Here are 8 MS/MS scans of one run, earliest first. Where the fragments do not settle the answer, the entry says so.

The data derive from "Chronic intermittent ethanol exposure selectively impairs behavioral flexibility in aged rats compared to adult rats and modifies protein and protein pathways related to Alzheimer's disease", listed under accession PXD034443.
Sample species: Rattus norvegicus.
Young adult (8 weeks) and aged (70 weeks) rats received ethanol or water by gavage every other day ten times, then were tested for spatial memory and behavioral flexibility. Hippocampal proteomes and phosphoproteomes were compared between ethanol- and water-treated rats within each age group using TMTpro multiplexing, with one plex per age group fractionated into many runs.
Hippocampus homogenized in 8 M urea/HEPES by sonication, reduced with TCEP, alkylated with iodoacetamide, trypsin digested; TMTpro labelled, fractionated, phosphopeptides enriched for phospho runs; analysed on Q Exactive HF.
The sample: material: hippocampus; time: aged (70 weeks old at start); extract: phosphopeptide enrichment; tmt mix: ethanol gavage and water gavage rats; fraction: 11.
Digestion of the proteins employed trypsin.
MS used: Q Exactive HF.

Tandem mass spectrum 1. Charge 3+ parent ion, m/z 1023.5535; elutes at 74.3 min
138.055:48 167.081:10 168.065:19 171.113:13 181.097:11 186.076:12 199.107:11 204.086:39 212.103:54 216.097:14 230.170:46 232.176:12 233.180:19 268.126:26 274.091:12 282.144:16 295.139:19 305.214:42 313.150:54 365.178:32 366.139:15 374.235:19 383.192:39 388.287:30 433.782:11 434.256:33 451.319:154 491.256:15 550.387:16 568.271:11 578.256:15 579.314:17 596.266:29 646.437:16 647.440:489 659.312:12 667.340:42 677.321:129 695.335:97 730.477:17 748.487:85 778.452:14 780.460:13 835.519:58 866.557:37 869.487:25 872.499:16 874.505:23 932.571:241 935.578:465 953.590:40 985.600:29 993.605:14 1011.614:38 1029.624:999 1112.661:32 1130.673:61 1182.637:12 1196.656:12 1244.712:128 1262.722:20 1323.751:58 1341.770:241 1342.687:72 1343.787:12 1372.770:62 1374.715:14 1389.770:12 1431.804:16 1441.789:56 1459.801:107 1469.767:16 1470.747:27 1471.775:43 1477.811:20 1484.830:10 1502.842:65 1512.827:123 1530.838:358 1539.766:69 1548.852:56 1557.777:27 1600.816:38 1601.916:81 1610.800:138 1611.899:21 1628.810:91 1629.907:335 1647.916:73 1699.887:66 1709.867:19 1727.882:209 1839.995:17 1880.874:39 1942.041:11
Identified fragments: 171.113 -> internal-AV, 181.097 -> internal-TP-H2O, 199.107 -> internal-TP, 212.103 -> internal-PN, 216.097 -> internal-QS, 282.144 -> internal-PPS, 295.139 -> internal-PNT-H2O, 305.214 -> whole tag, 313.150 -> internal-PNT, 383.192 -> internal-TPPS, 433.782 -> b2^2+, 434.256 -> b1, 451.319 -> y1, 550.387 -> y2, 579.314 -> internal-PPSTPV, 596.266 -> internal-PPDQSA, 647.440 -> y3, 730.477 -> y4-H2O, 748.487 -> y4, 835.519 -> y5, 866.557 -> b2, 932.571 -> y6, 935.578 -> b3-H3PO4, 1011.614 -> y7-H2O, 1029.624 -> y7, 1112.661 -> y8-H2O, 1130.673 -> y8, 1244.712 -> y9, 1323.751 -> y10-H2O, 1341.770 -> y10, 1342.687 -> b6, 1372.770 -> b7-H3PO4, 1459.801 -> b8-H3PO4, 1470.747 -> b7, 1530.838 -> b9-H3PO4, 1539.766 -> b8-H2O, 1557.777 -> b8, 1600.816 -> a9, 1610.800 -> b9-H2O, 1628.810 -> b9, 1629.907 -> b10-H3PO4, 1699.887 -> a10, 1709.867 -> b10-H2O, 1727.882 -> b10, 1942.041 -> b13-H3PO4
Best candidate: [TMTpro]-EK[TMTpro]S[Phospho]PPDQSAVPNTPPSTPVK[TMTpro]
Confidence: 98%
Source protein: Alpha-adducin (Add1, Q63028)
Stretches of unproven order: S3-D6

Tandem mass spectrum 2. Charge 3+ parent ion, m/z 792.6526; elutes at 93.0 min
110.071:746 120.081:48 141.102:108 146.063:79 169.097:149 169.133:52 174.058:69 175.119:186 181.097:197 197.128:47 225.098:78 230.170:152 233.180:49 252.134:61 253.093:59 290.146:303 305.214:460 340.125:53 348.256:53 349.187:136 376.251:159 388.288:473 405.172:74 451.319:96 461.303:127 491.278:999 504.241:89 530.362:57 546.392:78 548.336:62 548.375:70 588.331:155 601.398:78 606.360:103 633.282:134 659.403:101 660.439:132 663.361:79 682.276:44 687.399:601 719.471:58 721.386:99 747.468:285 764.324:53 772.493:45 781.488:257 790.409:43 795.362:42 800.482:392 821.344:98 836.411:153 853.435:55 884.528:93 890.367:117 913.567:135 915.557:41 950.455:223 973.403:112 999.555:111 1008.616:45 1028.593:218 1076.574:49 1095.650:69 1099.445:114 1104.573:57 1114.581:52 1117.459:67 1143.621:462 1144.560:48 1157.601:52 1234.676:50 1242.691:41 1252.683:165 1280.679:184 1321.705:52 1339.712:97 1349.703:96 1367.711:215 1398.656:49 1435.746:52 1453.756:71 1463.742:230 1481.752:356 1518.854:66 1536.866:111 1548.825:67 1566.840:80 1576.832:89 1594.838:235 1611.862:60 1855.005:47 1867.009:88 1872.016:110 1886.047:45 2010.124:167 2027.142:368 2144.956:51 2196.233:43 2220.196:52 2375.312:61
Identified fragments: 146.063 -> a1, 174.058 -> b1, 175.119 -> y1, 290.146 -> y2, 305.214 -> whole tag, 405.172 -> y3, 504.241 -> y4, 606.360 -> b2, 633.282 -> y5, 721.386 -> b3, 764.324 -> y6, 821.344 -> y7, 836.411 -> b4, 890.367 -> y8-H3PO4, 950.455 -> b5
Best candidate: [Acetyl]-MK[TMTpro]DDNLS[Phospho]GTS[Phospho]GMEVDDR
Confidence: 60%
Could also be: [Acetyl]-MK[TMTpro]DDNLSGT[Phospho]S[Phospho]GMEVDDR 20%; [Acetyl]-MK[TMTpro]DDNLS[Phospho]GT[Phospho]SGMEVDDR 5%
Positional isomers that this scan does not fully resolve.
Source protein: EMAP like 2 (Eml2, A0A8I6API3)

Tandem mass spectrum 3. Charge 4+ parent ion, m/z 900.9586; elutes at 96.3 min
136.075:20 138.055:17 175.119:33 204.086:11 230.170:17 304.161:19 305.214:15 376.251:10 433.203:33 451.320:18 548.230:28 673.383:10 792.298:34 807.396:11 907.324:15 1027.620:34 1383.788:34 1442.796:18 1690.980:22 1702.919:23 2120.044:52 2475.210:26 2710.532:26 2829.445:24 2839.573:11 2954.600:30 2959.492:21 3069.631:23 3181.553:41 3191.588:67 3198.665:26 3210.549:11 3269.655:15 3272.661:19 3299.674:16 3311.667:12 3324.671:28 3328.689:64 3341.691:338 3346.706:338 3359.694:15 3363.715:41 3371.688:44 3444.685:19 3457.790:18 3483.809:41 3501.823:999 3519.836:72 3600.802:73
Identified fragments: 175.119 -> y1, 304.161 -> y2, 305.214 -> whole tag, 376.251 -> b1, 433.203 -> y3, 548.230 -> y4, 673.383 -> b4-H3PO4, 792.298 -> y6, 907.324 -> y7, 1027.620 -> b7-H3PO4, 1383.788 -> b11-H3PO4, 1690.980 -> b14-H3PO4, 2120.044 -> y16, 2959.492 -> y24, 3328.689 -> b26-H3PO4, 3600.802 -> prec
Best candidate: [TMTpro]-AVS[Phospho]EVVRPASTPPIMASAIK[TMTpro]DEDDEER
Confidence: 80%
Could also be: [TMTpro]-AVSEVVRPAST[Phospho]PPIMASAIK[TMTpro]DEDDEER 5%; something unlisted 15%
Positional isomers that this scan does not fully resolve.
Source protein: SRC kinase signaling inhibitor 1 (Srcin1, Q9QXY2)

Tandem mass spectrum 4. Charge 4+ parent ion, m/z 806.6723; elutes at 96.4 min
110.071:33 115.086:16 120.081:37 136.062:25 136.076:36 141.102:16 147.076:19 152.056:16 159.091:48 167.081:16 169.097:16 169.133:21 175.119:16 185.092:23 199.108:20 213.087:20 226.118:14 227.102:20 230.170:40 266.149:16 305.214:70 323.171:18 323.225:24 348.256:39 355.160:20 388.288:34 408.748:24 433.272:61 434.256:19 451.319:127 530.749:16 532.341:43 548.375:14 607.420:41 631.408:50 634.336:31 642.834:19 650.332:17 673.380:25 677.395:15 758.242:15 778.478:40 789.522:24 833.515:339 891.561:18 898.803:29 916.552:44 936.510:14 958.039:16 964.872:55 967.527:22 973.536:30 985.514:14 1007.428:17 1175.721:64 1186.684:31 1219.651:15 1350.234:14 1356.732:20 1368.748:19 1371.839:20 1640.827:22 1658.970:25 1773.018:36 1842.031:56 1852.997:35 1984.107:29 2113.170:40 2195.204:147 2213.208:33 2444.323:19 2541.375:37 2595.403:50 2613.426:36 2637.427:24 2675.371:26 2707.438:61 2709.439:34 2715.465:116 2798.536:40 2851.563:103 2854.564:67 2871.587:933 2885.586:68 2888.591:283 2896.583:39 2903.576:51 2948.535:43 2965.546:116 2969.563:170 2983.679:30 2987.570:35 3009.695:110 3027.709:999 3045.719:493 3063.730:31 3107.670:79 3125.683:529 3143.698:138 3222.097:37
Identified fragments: 120.081 -> immonium F, 159.091 -> immonium W, 305.214 -> whole tag, 408.748 -> y4-NH3^2+, 433.272 -> b1, 451.319 -> y1, 532.341 -> b2, 607.420 -> y2, 631.408 -> b3, 642.834 -> y8^2+, 778.478 -> b4, 833.515 -> y4, 891.561 -> b5, 916.552 -> y5-H3PO4, 1175.721 -> b7, 1186.684 -> y8-H3PO4, 1371.839 -> b9, 1658.970 -> b11, 1773.018 -> b12, 1842.031 -> b13-H3PO4, 1984.107 -> b15-H3PO4, 2675.371 -> b20-H3PO4
Best candidate: [TMTpro]-QVVFLQRPVTWNS[Phospho]AAQT[Phospho]PERK[TMTpro]
Confidence: 98%
Source protein: Raftlin family member 2 (Rftn2, A0ABK0LKZ9)
Stretches of unproven order: Q6-R7, P8-V9, T10-W11, A14-T17, P18-E19

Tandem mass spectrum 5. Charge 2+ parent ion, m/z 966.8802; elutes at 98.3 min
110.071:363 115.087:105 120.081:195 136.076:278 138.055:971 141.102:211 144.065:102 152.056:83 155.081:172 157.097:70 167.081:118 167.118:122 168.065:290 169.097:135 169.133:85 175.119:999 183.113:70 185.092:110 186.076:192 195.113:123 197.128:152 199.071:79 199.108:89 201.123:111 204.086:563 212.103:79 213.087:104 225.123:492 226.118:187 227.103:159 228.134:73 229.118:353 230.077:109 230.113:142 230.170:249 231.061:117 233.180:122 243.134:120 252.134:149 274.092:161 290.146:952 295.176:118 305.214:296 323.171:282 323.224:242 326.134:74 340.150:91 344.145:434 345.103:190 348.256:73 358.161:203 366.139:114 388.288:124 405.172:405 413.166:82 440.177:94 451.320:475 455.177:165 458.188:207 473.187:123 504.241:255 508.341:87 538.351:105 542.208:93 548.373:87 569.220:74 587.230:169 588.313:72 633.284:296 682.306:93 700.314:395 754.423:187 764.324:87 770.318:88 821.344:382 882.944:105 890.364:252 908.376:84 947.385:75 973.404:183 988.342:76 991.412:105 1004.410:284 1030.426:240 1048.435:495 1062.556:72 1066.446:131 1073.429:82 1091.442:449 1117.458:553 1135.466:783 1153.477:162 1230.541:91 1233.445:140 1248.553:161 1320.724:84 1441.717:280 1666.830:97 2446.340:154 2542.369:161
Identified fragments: 175.119 -> y1, 225.123 -> b2-H2O, 243.134 -> b2, 290.146 -> y2, 340.150 -> b3-H2O, 344.145 -> internal-LDD, 345.103 -> internal-DDN, 358.161 -> b3, 405.172 -> y3, 455.177 -> b4-H2O, 458.188 -> internal-LDDN, 473.187 -> b4, 504.241 -> y4, 569.220 -> b5-H2O, 587.230 -> b5, 633.284 -> y5, 682.306 -> b6-H2O, 700.314 -> b6, 764.324 -> y6, 770.318 -> b7-NH3, 821.344 -> y7, 890.364 -> y8-H3PO4, 988.342 -> y8, 991.412 -> y9-H3PO4, 1048.435 -> y10-H3PO4, 1135.466 -> y11-H3PO4, 1233.445 -> y11, 1248.553 -> y12-H3PO4
Best candidate: [Acetyl]-SLDDNLSGTS[Phospho]GMEVDDR
Confidence: 90%
Could also be: [Acetyl]-SLDDNLSGT[Phospho]SGMEVDDR 10%
Positional isomers that this scan does not fully resolve.
Source protein: EMAP like 2 (Eml2, A0A8I6AQQ2)
Stretches of unproven order: S1-L2, S7-T9

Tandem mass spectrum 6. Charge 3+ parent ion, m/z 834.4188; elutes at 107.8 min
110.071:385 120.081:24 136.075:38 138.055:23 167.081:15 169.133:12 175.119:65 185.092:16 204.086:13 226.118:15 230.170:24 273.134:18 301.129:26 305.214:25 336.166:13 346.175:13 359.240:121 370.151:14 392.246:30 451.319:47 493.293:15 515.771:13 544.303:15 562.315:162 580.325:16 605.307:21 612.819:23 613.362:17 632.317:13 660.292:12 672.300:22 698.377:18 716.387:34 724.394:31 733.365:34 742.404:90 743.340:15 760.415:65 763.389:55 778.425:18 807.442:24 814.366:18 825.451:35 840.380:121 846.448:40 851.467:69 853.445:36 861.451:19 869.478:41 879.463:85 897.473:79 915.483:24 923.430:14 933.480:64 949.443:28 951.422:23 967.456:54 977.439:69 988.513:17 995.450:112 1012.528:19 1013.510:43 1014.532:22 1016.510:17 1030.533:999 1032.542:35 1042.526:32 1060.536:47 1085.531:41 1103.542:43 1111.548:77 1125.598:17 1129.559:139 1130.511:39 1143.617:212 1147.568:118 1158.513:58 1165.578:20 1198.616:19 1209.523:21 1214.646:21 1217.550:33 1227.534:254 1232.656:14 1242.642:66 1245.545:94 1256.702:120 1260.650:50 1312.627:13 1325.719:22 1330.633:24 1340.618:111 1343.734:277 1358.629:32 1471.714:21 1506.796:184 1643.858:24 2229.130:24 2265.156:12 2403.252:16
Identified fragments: 110.071 -> immonium H, 136.075 -> immonium Y, 167.081 -> internal-PS-H2O, 175.119 -> y1, 185.092 -> internal-PS, 273.134 -> internal-HY-CO, 301.129 -> internal-HY, 305.214 -> whole tag, 336.166 -> internal-PTH, 359.240 -> y3, 392.246 -> b1, 493.293 -> b2, 515.771 -> y9^2+, 562.315 -> b3-H3PO4, 605.307 -> y5, 660.292 -> b3, 672.300 -> internal-PSLQMD, 733.365 -> y6, 760.415 -> b5-H3PO4, 840.380 -> b5-H2O, 846.448 -> y7, 897.473 -> b6-H3PO4, 933.480 -> y8, 967.456 -> a6, 977.439 -> b6-H2O, 995.450 -> b6, 1012.528 -> y9-H2O, 1013.510 -> y9-NH3, 1030.533 -> y9, 1060.536 -> b7-H3PO4, 1125.598 -> y10-H2O, 1143.617 -> y10, 1147.568 -> b8-H3PO4, 1158.513 -> b7, 1217.550 -> a8, 1227.534 -> b8-H2O, 1245.545 -> b8, 1256.702 -> y11, 1260.650 -> b9-H3PO4, 1325.719 -> y12-H2O, 1330.633 -> a9, 1340.618 -> b9-H2O, 1343.734 -> y12, 1358.629 -> b9, 1471.714 -> b10, 1506.796 -> y13, 1643.858 -> y14
Best candidate: [TMTpro]-STS[Phospho]PTHYSLLPSLQMDALR
Confidence: 98%
Source protein: Connector enhancer of kinase suppressor of ras 2 (Cnksr2, Q9Z1T4)
Stretches of unproven order: P4-T5, M15-D16, A17-L18

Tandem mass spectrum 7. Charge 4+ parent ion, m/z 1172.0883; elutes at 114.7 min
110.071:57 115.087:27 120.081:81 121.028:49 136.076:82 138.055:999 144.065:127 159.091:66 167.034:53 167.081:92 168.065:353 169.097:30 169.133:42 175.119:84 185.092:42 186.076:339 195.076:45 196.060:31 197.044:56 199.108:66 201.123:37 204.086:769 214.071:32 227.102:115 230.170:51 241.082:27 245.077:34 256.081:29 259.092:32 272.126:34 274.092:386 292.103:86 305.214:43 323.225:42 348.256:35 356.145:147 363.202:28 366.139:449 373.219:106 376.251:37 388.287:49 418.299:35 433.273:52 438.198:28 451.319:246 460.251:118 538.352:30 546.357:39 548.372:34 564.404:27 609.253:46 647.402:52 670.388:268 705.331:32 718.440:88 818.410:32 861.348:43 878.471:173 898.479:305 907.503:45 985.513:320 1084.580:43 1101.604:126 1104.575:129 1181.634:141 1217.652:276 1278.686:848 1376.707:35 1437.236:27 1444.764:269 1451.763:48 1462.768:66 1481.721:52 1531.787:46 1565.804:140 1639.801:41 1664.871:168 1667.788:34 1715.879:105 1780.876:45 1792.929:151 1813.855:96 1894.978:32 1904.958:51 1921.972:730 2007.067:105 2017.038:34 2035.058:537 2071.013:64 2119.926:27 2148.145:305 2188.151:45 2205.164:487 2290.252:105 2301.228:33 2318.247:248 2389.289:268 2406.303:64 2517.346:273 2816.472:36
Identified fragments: 110.071 -> immonium H, 167.081 -> internal-PS-H2O, 175.119 -> y1, 185.092 -> internal-PS, 199.108 -> internal-PT, 201.123 -> internal-LS, 227.102 -> internal-PE, 241.082 -> internal-EE-H2O, 259.092 -> internal-EE, 305.214 -> whole tag, 356.145 -> internal-PEE, 373.219 -> y3, 433.273 -> b1, 460.251 -> y4, 546.357 -> b2, 647.402 -> b3, 670.388 -> y6, 705.331 -> internal-PHNVQE, 718.440 -> b4, 878.471 -> b5, 898.479 -> y8, 985.513 -> y9, 1084.580 -> y10, 1104.575 -> b7, 1181.634 -> y11, 1217.652 -> b8, 1278.686 -> y12, 1444.764 -> y14-H2O, 1451.763 -> b10, 1462.768 -> y14, 1531.787 -> y15-H3PO4, 1565.804 -> b11, 1664.871 -> b12, 1715.879 -> y17-H3PO4, 1792.929 -> b13, 1813.855 -> y17, 1904.958 -> b14-NH3, 1921.972 -> b14, 2007.067 -> a15, 2017.038 -> b15-H2O, 2035.058 -> b15, 2071.013 -> y20-H3PO4, 2148.145 -> b16, 2188.151 -> b17-NH3, 2205.164 -> b17, 2290.252 -> a18, 2301.228 -> b18-NH3, 2318.247 -> b18, 2389.289 -> b19, 2517.346 -> b20
Best candidate: [TMTpro]-QLTAC[Carbamidomethyl]PELPHNVQEILGLAQPEEPSS[Phospho]PSPPVSPMPLSPTR
Confidence: 55%
Could also be: [TMTpro]-QLTAC[Carbamidomethyl]PELPHNVQEILGLAQPEEPSSPS[Phospho]PPVSPMPLSPTR 40%
Positional isomers that this scan does not fully resolve.
Source protein: TBC1 domain family member 17 (Tbc1d17, A6JAS9)

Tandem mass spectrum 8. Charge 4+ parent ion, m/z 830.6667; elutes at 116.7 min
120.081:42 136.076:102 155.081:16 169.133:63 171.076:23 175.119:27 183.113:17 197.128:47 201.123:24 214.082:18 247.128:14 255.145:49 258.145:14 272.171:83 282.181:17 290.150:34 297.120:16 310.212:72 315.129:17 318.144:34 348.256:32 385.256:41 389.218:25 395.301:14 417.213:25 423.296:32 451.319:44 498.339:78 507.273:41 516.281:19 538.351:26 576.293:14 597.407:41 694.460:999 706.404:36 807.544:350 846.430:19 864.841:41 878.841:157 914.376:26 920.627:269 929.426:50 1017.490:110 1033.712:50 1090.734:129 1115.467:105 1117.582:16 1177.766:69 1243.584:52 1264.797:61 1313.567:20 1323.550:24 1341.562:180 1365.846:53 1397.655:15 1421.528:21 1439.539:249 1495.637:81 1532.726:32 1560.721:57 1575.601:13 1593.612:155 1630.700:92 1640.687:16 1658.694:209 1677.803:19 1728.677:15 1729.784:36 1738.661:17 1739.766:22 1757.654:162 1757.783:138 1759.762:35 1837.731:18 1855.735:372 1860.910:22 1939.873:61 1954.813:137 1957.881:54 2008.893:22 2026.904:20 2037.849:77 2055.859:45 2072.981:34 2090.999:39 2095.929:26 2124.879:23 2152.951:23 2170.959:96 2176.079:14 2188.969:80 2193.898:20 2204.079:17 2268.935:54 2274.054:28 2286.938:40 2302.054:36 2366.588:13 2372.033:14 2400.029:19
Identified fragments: 136.076 -> immonium Y, 155.081 -> internal-PG, 169.133 -> internal-PV-CO, 175.119 -> y1, 183.113 -> internal-VT-H2O, 197.128 -> internal-PV, 201.123 -> internal-VT, 255.145 -> y2-NH3, 258.145 -> internal-SGL, 272.171 -> y2, 310.212 -> internal-LPV, 318.144 -> internal-PGY, 385.256 -> y3, 417.213 -> internal-PGYV, 423.296 -> internal-LLPV, 498.339 -> y4, 507.273 -> b2, 516.281 -> internal-PGYVV, 576.293 -> b3-H3PO4, 597.407 -> y5, 694.460 -> y6, 807.544 -> y7, 878.841 -> b12^2+, 920.627 -> y8, 1033.712 -> y9, 1090.734 -> y10, 1115.467 -> b17^2+, 1177.766 -> y11, 1264.797 -> y12, 1341.562 -> b9-H3PO4, 1365.846 -> y13, 1421.528 -> b9-H2O, 1439.539 -> b9, 1495.637 -> b11-H3PO4, 1575.601 -> b11-H2O, 1593.612 -> b11, 1658.694 -> b12-H3PO4, 1738.661 -> b12-H2O, 1837.731 -> b13-H2O, 1855.735 -> b13, 1954.813 -> b14, 1957.881 -> b15-H3PO4, 2037.849 -> b15-H2O, 2055.859 -> b15, 2124.879 -> b16-H2O, 2188.969 -> b18-H3PO4, 2268.935 -> b18-H2O, 2286.938 -> b18, 2302.054 -> b19-H3PO4, 2372.033 -> a19, 2400.029 -> b19
Best candidate: [TMTpro]-SDS[Phospho]RSES[Phospho]PEPGYVVTSSGLLLPVLLPR
Confidence: 60%
Could also be: [TMTpro]-SDSRS[Phospho]ES[Phospho]PEPGYVVTSSGLLLPVLLPR 25%; [TMTpro]-SDS[Phospho]RS[Phospho]ESPEPGYVVTSSGLLLPVLLPR 10%
Positional isomers that this scan does not fully resolve.
Source protein: Alsin (Als2, P0C5Y8)